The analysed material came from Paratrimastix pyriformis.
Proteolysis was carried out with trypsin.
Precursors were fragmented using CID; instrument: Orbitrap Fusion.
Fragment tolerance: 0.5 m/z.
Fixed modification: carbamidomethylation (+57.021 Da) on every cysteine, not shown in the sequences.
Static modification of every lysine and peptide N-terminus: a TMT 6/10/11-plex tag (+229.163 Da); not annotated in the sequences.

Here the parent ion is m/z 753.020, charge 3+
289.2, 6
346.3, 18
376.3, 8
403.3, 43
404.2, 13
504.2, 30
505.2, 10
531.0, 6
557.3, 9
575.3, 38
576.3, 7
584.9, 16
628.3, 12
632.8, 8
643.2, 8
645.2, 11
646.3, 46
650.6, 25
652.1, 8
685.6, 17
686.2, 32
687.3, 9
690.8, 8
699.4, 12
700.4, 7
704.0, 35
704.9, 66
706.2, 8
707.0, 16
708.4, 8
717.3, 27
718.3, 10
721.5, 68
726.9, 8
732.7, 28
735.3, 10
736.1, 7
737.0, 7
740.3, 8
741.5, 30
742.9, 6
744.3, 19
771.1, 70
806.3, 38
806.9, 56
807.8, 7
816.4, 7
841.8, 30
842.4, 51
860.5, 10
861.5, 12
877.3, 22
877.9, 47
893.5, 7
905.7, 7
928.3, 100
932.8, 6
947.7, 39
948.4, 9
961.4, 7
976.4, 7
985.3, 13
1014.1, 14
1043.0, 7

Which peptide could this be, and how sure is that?
FQM[Oxidation]EEEEMAAVAAATGGGGR
Confidence: probable
Could also be: FQMEEEEM[Oxidation]AAVAAATGGGGR (outside chance)

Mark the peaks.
{"289.2": "y3", "346.3": "y4", "403.3": "y5", "504.2": "y6", "575.3": "y7", "646.3": "y8", "717.3": "y9", "816.4": "y10", "584.9": "b7++", "721.5": "b10++", "771.1": "b11++", "806.3": "b12++", "841.8": "b13++", "928.3": "b15++", "985.3": "b17++", "557.3": "y7-H2O", "628.3": "y8-H2O", "699.4": "y9-H2O", "893.5": "b5-NH3", "947.7": "b16-H2O++", "877.3": "b14++ or y18++", "404.2": "y5 M+1", "505.2": "y6 M+1", "576.3": "y7 M+1", "718.3": "y9 M+1"}

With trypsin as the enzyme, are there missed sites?
Count: 0.